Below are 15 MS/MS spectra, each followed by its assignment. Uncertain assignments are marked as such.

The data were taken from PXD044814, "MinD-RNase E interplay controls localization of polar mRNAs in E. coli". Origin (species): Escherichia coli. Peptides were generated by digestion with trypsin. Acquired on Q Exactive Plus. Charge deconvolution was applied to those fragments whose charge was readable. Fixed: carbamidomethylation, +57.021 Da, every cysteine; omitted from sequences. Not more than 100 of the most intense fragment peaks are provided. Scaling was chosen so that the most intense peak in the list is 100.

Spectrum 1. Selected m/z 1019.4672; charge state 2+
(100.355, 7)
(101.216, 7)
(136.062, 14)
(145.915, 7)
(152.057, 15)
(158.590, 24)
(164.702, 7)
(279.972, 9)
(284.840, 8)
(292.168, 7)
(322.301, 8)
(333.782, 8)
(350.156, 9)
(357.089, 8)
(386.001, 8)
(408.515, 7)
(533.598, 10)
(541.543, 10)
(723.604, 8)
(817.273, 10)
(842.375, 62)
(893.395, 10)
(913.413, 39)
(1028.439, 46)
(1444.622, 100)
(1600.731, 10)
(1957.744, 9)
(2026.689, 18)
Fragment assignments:
  842.375 b8
  913.413 b9
  1028.439 b10
  1600.731 b16
Best hit: DGNRDNAVADGPYVGVNASF - strong
Theoretical neutral mass: 2036.9188 Da
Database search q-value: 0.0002
Observed mass: 2036.920 Da
Stretches of unproven order: D1-V8, G11-V16, N17-F20

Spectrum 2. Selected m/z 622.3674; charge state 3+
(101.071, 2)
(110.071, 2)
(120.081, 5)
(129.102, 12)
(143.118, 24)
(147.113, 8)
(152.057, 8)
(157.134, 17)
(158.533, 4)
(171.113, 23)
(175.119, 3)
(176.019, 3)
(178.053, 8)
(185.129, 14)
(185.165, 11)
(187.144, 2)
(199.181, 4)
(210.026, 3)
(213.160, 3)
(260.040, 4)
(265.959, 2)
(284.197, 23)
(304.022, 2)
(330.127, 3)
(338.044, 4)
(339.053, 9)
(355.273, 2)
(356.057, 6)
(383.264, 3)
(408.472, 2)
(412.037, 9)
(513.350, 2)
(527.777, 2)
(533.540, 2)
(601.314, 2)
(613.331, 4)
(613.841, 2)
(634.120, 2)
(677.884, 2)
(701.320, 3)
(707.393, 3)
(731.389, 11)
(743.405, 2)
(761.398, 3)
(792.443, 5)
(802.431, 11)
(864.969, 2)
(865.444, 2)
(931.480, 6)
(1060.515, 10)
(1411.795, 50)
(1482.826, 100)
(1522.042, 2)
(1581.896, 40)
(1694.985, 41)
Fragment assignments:
  143.118 a2
  171.113 b2
  175.119 y1
  185.165 internal VL-CO
  213.160 internal VL
  284.197 b3
  330.127 internal EAE
  355.273 a4
  383.264 b4
  513.350 y4
  677.884 y12^2
  1411.795 y13
  1482.826 y14
  1581.896 y15
  1694.985 y16
Best hit: AVLVAGGVEAEKLDKLPR - strong
Theoretical neutral mass: 1864.0782 Da
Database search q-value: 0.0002
Observed mass: 1864.080 Da
Stretches of unproven order: A1-V2, G7-D14, K15-P17

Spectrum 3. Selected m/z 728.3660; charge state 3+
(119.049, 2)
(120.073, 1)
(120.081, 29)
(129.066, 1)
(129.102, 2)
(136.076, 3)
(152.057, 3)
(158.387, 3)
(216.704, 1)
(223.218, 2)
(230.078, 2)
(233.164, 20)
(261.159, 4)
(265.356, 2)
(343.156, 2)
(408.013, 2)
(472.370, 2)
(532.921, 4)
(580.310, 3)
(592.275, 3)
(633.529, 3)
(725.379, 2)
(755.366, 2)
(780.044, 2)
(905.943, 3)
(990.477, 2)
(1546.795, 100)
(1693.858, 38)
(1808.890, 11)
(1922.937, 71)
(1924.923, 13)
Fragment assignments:
  120.081 immonium F
  129.066 internal GA
  136.076 immonium Y
  230.078 internal ND
  233.164 a2
  261.159 b2
  725.379 y12^2
  1546.795 y13
  1693.858 y14
  1808.890 y15
  1922.937 y16
Best hit: FLNDFPGAETIRLEQNYR - strong
Theoretical neutral mass: 2182.0807 Da
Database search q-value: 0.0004
Observed mass: 2182.076 Da
Stretches of unproven order: F1-L2, G7-R18

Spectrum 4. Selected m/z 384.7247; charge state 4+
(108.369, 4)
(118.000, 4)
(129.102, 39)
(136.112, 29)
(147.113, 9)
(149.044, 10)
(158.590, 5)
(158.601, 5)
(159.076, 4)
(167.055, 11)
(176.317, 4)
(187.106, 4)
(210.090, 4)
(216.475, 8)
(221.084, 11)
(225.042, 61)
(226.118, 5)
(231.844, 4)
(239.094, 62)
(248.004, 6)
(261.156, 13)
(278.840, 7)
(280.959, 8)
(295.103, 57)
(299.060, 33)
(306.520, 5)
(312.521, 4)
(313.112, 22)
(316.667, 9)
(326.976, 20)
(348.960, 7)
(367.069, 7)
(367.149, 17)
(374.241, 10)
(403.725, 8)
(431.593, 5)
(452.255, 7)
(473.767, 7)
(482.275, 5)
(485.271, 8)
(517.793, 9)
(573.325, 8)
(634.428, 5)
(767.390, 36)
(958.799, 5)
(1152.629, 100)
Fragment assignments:
  129.102 y1-H2O
  147.113 y1
  261.156 y2
  374.241 y3
  473.767 b9-NH3^2
  482.275 b9^2
  485.271 y4-NH3
  517.793 b10^2
  573.325 y5
Best hit: AARHKANLTAQINK - strong
Theoretical neutral mass: 1534.8692 Da
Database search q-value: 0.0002
Observed mass: 1534.870 Da
Stretches of unproven order: A1-T9

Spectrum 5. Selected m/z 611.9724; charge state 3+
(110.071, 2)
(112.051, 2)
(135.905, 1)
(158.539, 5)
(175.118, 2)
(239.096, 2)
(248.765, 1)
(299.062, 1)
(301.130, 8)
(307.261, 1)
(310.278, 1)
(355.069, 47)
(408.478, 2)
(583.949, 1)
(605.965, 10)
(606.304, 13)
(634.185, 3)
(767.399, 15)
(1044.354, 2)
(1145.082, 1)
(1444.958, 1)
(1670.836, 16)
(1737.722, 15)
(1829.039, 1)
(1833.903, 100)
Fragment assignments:
  110.071 immonium H
  175.118 y1
  301.130 b2
  605.965 p-H2O^3
  606.304 p-NH3^3
  767.399 y14^2
  1670.836 y15
  1833.903 p
Best hit: YHTVRGALDCSGVKDR - weak
Observed mass: 1832.895 Da

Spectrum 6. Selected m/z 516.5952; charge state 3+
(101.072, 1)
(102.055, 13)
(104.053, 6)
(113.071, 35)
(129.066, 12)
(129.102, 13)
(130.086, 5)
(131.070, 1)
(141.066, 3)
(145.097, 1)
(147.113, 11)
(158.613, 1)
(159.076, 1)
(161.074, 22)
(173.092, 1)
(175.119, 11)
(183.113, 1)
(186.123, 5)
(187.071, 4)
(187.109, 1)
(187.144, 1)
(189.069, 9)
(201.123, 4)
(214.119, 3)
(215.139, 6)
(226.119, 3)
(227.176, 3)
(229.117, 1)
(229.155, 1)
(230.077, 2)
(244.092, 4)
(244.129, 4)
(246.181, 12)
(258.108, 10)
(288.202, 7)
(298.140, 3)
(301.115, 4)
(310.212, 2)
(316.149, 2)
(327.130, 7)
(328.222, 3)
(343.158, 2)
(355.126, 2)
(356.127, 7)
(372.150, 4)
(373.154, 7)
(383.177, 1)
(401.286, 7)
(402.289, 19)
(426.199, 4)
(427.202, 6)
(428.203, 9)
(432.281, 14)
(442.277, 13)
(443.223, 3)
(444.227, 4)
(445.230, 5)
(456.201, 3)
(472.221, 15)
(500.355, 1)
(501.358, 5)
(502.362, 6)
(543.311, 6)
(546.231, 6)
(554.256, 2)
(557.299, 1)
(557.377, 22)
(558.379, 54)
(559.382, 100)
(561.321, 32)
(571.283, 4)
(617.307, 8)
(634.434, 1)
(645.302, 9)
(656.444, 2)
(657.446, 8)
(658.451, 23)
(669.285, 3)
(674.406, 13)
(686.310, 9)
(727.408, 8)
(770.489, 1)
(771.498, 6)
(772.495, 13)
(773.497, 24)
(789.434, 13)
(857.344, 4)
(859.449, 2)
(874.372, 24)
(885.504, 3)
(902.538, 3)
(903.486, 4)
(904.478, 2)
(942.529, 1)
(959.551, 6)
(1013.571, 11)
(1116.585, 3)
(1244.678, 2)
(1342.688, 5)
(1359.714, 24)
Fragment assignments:
  102.055 immonium E
  104.053 immonium M
  129.102 y1-H2O
  130.086 y1-NH3
  147.113 y1
  161.074 a2
  189.069 b2
  214.119 internal GGV
  229.155 y2-NH3
  246.181 y2
  298.140 internal ESV-H2O
  316.149 internal ESV
  328.222 y3-NH3
  343.158 internal NDL
  432.281 y4
  543.311 y5-H2O
  546.231 b6
  561.321 y5
  617.307 a7
  645.302 b7
  674.406 y6
  789.434 y7
  857.344 b9-NH3
  874.372 b9
  903.486 y8
  1116.585 y11
  1244.678 y12
  1342.688 y13-NH3
  1359.714 y13
Best hit: GMDKGGVNDLESVVK - very strong
Theoretical neutral mass: 1546.7661 Da
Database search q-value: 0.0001
Observed mass: 1546.764 Da
Stretches of unproven order: G1-M2, S12-V13

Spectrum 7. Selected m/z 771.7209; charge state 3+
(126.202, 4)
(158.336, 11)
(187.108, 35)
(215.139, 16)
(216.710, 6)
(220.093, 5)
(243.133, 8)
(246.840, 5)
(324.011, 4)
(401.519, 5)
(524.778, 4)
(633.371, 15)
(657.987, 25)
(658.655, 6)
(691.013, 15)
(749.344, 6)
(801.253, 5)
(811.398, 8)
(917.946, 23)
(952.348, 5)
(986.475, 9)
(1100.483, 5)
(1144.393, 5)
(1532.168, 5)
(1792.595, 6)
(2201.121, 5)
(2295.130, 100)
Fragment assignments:
  215.139 a2
  243.133 b2
  657.987 y17^3
  691.013 y18^3
  811.398 y14^2
  917.946 y16^2
  986.475 y17^2
Best hit: ELVHNVALRVEETEDADAFR - weak
Observed mass: 2312.141 Da

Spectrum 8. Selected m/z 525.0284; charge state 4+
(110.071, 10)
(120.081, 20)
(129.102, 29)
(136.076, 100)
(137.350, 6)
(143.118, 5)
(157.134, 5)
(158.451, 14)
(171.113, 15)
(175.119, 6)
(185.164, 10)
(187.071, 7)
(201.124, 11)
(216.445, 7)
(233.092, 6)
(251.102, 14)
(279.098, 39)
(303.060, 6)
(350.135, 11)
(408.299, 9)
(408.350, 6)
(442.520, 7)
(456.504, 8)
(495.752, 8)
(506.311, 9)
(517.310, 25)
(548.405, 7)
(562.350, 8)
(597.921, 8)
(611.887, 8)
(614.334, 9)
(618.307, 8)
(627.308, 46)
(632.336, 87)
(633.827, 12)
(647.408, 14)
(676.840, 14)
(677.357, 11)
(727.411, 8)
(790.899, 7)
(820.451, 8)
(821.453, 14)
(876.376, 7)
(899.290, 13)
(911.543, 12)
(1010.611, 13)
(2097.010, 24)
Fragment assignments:
  175.119 y1
  517.310 y5
  618.307 b12-H2O^2
  627.308 b12^2
  632.336 y6
  676.840 b13^2
  727.411 y7-H2O
  790.899 b15^2
Best hit: ANKDEGPKNIADVLDATVAR - strong
Theoretical neutral mass: 2096.0862 Da
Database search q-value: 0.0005
Observed mass: 2096.084 Da
Stretches of unproven order: A1-D12, A16-A19

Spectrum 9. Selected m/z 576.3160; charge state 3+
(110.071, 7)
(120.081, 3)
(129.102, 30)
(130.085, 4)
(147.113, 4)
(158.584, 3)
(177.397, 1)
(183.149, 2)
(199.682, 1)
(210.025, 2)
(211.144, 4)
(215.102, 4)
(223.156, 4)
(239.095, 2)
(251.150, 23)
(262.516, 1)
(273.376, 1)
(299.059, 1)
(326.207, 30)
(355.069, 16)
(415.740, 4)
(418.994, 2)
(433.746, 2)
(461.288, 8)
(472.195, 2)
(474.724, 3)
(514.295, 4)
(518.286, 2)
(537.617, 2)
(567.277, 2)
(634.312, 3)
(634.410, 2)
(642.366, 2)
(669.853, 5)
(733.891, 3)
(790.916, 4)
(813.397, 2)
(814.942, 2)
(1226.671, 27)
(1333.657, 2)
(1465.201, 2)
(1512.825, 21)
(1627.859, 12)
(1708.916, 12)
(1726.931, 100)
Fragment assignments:
  129.102 y1-H2O
  130.085 y1-NH3
  147.113 y1
  215.102 b2
  415.740 y7^2
  669.853 b13^2
  790.916 b15^2
  1226.671 y11
  1512.825 y14
  1627.859 y15
  1726.931 p
Best hit: VDGTKPVAEVRADLEK - strong
Theoretical neutral mass: 1725.9261 Da
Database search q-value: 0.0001
Observed mass: 1725.926 Da
Stretches of unproven order: G3-K5, P6-E9, V10-D13, L14-E15

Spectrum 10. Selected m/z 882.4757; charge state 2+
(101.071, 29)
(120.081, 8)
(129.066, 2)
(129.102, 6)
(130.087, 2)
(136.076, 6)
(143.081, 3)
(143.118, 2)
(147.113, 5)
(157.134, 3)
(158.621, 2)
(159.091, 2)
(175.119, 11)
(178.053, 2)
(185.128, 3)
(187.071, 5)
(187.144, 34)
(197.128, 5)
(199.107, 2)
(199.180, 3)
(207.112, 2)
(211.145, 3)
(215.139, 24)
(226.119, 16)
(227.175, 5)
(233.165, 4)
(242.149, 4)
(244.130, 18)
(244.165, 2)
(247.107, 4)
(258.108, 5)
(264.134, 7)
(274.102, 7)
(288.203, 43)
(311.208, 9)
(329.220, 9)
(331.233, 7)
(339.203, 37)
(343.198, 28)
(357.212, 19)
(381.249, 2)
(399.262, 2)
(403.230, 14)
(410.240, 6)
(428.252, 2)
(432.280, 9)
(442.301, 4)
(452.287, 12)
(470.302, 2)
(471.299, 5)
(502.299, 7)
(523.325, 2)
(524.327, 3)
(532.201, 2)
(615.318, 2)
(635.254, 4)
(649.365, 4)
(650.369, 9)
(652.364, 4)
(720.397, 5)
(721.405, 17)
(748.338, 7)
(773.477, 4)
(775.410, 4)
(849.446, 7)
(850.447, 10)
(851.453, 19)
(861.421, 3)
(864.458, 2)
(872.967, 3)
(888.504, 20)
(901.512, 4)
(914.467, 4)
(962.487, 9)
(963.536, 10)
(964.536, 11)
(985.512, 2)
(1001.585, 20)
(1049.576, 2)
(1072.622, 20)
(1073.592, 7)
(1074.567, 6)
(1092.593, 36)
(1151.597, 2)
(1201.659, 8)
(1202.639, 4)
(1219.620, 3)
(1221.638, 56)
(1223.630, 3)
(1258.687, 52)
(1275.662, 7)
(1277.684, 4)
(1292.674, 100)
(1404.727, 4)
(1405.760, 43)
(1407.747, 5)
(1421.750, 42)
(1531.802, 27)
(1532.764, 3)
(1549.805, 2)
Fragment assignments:
  101.071 immonium Q
  129.102 y1-H2O
  130.087 y1-NH3
  136.076 immonium Y
  147.113 y1
  187.144 a2
  197.128 b2-H2O
  215.139 b2
  258.108 internal GEA
  331.233 y3
  343.198 b3
  399.262 internal LLTA
  432.280 y4
  773.477 y7
  775.410 y14^2
  888.504 y8
  1001.585 y9
  1072.622 y10
  1201.659 y11
  1258.687 y12
  1404.727 y13-NH3
  1421.750 y13
  1531.802 y14-H2O
  1532.764 y14-NH3
  1549.805 y14
Best hit: TLQYGEALDDLLTAIK - very strong
Theoretical neutral mass: 1762.9353 Da
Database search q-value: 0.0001
Observed mass: 1762.937 Da
Stretches of unproven order: T1-L2, D10-L12, A14-I15

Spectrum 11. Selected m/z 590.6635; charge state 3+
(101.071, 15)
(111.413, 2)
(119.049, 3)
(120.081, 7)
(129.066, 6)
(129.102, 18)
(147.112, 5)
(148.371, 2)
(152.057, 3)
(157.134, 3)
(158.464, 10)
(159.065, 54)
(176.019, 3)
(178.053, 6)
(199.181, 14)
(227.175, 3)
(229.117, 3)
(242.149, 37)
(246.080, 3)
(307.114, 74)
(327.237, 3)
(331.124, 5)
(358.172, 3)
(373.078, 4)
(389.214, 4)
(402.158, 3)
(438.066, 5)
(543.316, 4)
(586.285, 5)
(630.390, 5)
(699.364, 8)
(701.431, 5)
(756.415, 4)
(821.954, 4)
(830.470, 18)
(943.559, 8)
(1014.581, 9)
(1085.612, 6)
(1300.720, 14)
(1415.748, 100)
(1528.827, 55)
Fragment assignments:
  101.071 a2
  129.066 b2
  129.102 y1-H2O
  147.112 y1
  199.181 internal LI-CO
  227.175 internal LI
  229.117 internal ID
  242.149 b3
  331.124 internal DSQ
  358.172 internal SQAA
  389.214 y3
  402.158 internal DSQA
  543.316 y10^2
  630.390 y5
  699.364 y13-H2O^2
  701.431 y6
  756.415 y14-NH3^2
  830.470 y7
  943.559 y8
  1014.581 y9
  1300.720 y12
  1415.748 y13
  1528.827 y14
Best hit: GALIDSQAAIEALKNQK - very strong
Theoretical neutral mass: 1768.9683 Da
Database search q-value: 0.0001
Observed mass: 1768.969 Da
Stretches of unproven order: G1-A2, S6-Q7, L13-K14, N15-Q16

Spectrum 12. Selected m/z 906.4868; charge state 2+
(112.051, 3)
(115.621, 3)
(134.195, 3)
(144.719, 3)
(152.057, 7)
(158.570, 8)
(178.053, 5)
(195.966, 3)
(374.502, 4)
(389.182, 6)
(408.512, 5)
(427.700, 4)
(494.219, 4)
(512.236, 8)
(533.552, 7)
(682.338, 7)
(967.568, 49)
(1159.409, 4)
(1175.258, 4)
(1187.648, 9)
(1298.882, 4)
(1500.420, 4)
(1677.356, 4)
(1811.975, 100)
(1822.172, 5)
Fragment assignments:
  494.219 b5-H2O
  512.236 b5
  682.338 b7
  967.568 y9
  1187.648 y11
  1811.975 p
Best hit: (pyro)-QVAETIGYPTPNLAARK - strong
Theoretical neutral mass: 1810.9577 Da
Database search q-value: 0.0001
Observed mass: 1810.959 Da
Stretches of unproven order: Q1-T5, P9-K17

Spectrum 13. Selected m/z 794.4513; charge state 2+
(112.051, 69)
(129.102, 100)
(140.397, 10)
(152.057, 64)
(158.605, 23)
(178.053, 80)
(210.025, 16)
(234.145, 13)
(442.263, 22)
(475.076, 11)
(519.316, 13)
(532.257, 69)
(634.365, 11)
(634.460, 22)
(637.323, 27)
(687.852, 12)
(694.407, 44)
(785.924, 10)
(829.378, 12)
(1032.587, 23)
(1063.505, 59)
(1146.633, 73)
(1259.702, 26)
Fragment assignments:
  129.102 y1-H2O
  234.145 y2
  442.263 b4
  519.316 y5
  694.407 y13^2
  785.924 p-NH3^2
  1032.587 y10
  1146.633 y11
  1259.702 y12
Best hit: AEKINALETVTIASK - strong
Theoretical neutral mass: 1586.8879 Da
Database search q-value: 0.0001
Observed mass: 1586.888 Da
Stretches of unproven order: A1-E2, A6-V10, T11-A13, S14-K15

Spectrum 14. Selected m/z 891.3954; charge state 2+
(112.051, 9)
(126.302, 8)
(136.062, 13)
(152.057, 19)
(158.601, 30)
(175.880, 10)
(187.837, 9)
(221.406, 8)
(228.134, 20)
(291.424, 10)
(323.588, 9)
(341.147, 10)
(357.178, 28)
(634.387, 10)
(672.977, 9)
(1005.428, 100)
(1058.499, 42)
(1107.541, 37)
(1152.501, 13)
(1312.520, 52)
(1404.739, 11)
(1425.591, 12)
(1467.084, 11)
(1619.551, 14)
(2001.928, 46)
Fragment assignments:
  228.134 b2
  357.178 b3
  1005.428 y8
  1152.501 y9
  1312.520 y10
  1425.591 y11
Best hit: NLELCFPEMSEQER - strong
Theoretical neutral mass: 1780.7760 Da
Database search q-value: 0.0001
Observed mass: 1780.776 Da
Stretches of unproven order: N1-L2, P7-R14

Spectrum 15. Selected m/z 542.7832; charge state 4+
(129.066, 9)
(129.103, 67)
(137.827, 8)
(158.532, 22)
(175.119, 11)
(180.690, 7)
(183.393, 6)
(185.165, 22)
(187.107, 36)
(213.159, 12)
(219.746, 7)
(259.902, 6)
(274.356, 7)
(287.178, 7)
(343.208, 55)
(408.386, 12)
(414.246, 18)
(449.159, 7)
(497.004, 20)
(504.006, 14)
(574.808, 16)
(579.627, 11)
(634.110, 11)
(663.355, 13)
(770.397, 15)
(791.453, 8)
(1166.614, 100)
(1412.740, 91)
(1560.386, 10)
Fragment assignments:
  175.119 y1
  187.107 a2
  343.208 y3
  414.246 y4
  574.808 b11-H2O^2
  770.397 b14^2
  1166.614 b11
Best hit: DVKPVESRPASPFENTAPAR - strong
Theoretical neutral mass: 2167.1022 Da
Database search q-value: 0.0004
Observed mass: 2167.104 Da
Stretches of unproven order: D1-S11, P12-E14, N15-T16, P18-A19